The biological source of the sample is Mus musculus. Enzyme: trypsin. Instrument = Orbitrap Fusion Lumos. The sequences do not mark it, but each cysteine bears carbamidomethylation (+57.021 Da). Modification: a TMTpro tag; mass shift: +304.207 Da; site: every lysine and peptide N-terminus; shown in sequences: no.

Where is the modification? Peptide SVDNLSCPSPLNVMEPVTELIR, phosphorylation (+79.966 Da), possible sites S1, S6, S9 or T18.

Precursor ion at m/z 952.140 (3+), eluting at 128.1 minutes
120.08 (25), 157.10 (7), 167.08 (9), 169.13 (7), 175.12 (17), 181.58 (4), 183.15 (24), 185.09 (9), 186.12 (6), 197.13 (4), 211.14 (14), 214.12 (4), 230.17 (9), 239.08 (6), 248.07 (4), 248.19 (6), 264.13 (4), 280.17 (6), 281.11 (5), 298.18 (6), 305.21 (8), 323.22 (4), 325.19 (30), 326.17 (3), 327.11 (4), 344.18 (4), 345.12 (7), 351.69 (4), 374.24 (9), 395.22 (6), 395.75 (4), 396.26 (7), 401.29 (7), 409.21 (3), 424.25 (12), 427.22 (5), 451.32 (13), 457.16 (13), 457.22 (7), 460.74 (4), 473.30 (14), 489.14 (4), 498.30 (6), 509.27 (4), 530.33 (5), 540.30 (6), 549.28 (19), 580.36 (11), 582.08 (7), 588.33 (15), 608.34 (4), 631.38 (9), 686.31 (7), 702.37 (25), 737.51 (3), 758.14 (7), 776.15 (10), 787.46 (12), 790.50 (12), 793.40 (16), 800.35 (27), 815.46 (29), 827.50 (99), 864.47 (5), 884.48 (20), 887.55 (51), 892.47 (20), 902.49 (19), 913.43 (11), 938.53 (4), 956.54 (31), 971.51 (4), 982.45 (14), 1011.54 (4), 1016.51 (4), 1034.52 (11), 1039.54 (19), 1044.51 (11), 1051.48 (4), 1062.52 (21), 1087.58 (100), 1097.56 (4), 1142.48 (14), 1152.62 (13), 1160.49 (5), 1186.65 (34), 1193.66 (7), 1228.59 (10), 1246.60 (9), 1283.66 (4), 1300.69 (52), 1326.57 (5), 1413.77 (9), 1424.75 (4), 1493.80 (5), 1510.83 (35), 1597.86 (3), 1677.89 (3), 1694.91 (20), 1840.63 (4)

S1 accounts for b3 at 686.31, b4 at 800.35 and b5 at 913.43, which S6 cannot do. Putting the modification on S1 matches b4 at 800.35, b5 at 913.43 and y15 at 1694.91; putting it on S9 does not. A fit to y7 at 827.50, y9 at 1087.58 and y11 at 1300.69 is obtained with S1 and not with T18. The modification sits at S1, so the peptide is S(ph)VDNLSCPSPLNVMEPVTELIR.

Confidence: very high
Matched peaks: 157.10 PS-CO internal; 167.08 PS-H2O internal; 169.13 PV-CO internal; 175.12 y1; 183.15 PL-CO internal; 185.09 PS internal; 186.12 NV-CO internal; 197.13 PV internal; 211.14 PL internal; 214.12 NV internal; 248.07 SC internal; 280.17 SPL-H2O internal; 298.18 SPL internal; 305.21 cleaved tag; 325.19 PLN internal; 326.17 EPV internal; 327.11 SCP-H2O internal; 344.18 TEL internal; 345.12 SCP internal; 395.22 PSPL internal; 401.29 y3; 424.25 PLNV internal; 427.22 EPVT internal; 473.30 b2-H3PO4; 509.27 PSPLN internal; 530.33 y4; 540.30 PVTEL internal; 588.33 b3-H3PO4; 608.34 PSPLNV internal; 631.38 y5; 686.31 b3; 702.37 b4-H3PO4; 800.35 b4; 815.46 b5-H3PO4; 827.50 y7; 902.49 b6-H3PO4; 913.43 b5; 938.53 y8-H2O; 956.54 y8; 982.45 b6-H2O; 1062.52 b7-H3PO4; 1087.58 y9; 1142.48 b7-H2O; 1160.49 b7; 1186.65 y10; 1246.60 b9-H3PO4; 1283.66 y11-NH3; 1300.69 y11; 1326.57 b9-H2O; 1413.77 y12; 1493.80 y13-NH3; 1510.83 y13; 1597.86 y14; 1677.89 y15-NH3; 1694.91 y15